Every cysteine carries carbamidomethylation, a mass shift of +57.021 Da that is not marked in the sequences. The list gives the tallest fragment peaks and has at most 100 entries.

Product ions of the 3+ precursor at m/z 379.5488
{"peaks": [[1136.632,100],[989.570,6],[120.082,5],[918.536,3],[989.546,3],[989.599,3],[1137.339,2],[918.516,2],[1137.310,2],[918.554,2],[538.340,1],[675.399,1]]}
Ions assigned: 538.340 y4, 675.399 y5 +H, 918.536 y7 +DK, 989.570 y8 +A, 1136.632 precursor, 120.082 imm(F)
What it could be:
1) FADKHHLLR, 90%
Mods: none
Formula: C52H81N17O12
Monoisotopic mass: 1135.6251 Da
Precursor mass error: -0.4 ppm
Matched intensity: 89%
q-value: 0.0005
Neutral mass: 1135.625 Da
Order taken from the database: D3-K4, H6-R9

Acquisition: Material from Gossypium hirsutum was analysed. Sample conditions: material: cottonseed meal protein isolate; treatment: gossypol removal (phosphoric acid in ethanol). The proteins underwent trypsin digestion. Measured on TripleTOF 6600.